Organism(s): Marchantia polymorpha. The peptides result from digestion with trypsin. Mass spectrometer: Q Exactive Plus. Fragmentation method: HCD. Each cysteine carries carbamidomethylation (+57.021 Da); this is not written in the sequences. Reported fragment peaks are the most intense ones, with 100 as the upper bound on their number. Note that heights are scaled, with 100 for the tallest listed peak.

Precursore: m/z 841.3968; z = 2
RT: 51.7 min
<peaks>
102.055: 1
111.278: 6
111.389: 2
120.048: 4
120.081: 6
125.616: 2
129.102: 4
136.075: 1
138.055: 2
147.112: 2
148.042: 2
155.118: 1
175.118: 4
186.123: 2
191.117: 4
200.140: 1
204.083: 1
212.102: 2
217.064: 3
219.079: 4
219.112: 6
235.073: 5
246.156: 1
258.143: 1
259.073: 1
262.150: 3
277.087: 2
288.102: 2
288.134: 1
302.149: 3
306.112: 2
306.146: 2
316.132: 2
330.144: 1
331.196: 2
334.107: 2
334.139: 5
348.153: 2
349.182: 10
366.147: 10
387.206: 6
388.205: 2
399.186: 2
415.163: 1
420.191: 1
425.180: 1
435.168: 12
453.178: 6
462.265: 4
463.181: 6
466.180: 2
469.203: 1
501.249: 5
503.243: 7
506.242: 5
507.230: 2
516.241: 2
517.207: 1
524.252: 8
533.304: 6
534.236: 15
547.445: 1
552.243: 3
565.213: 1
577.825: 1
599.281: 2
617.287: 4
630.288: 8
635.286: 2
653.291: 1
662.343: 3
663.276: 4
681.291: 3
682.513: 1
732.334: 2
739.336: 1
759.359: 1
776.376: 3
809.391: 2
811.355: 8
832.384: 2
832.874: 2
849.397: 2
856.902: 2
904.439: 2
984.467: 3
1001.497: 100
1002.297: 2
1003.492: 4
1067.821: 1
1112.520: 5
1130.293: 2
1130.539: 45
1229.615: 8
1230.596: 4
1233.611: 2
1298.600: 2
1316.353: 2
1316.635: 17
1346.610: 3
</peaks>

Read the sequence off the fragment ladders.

In neutral form, the 2+ precursor at m/z 841.3968 has a mass of 1680.779 Da.

y series | from C-terminus | start H2O + H+ (19.018):
y1 175.118: +156.100 = R
y2 262.150: +87.032 = S
y3 349.182: +87.032 = S
y4 462.265: +113.083 = L/I
y5 533.304: +71.039 = A
y6 662.343: +129.039 = E
y8 904.439: +242.096 = a mass that would fit N + Q
y9 1001.497: +97.058 = P
y10 1130.539: +129.042 = E
y11 1229.615: +99.076 = V
y12 1316.635: +87.020 = S
What is left from the last y ion to MH+: 365.15 = a gap, not read here

b ions in order from the N-terminus, measured from a proton (1.007):
b2 219.112: +218.105 = a mass that would fit A + F
b3 366.147: +147.035 = M(+15.99)
b4 453.178: +87.031 = S
b5 552.243: +99.065 = V
b6 681.291: +129.048 = E

Together the steps give [gap 218.105]M[+15.9949]SVEP[gap 242.096]EALSSR, with each open stretch written as its mass. L is written for L/I.

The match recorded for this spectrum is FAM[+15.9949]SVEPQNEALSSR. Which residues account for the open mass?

218.105 = FA (calculated 218.106)
242.096 = QN (calculated 242.102)
Peptide mass: 1680.778 Da (calculated).

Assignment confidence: secure
Fragment matches: immonium E = 102.055 | immonium F = 120.081 | y1 = 175.118 | a2 = 191.117 | internal-M[+15.9949]S-18 = 217.064 | internal-AM[+15.9949] = 219.079 | b2 = 219.112 | internal-M[+15.9949]S = 235.073 | y2 = 262.150 | internal-AM[+15.9949]S-18 = 288.102 | b3-64 = 302.149 | internal-AM[+15.9949]S = 306.112 | internal-M[+15.9949]SV-18 = 316.132 | internal-M[+15.9949]SV = 334.139 | y3 = 349.182 | b3 = 366.147 | a4 = 425.180 | b4-18 = 435.168 | b4 = 453.178 | y4 = 462.265 | internal-M[+15.9949]SVE = 463.181 | internal-EPQN = 469.203 | y9^2 = 501.249 | a5 = 524.252 | y5 = 533.304 | b5-18 = 534.236 | b5 = 552.243 | b6-64 = 617.287 | a6 = 653.291 | y6 = 662.343 | b6-18 = 663.276 | b6 = 681.291 | y13^2 = 732.334 | y7-17 = 759.359 | p-64^2 = 809.391 | p-18^2 = 832.384 | p-17^2 = 832.874 | y8 = 904.439 | y9-17 = 984.467 | y9 = 1001.497 | y10-18 = 1112.520 | y10 = 1130.539 | y11 = 1229.615 | y12 = 1316.635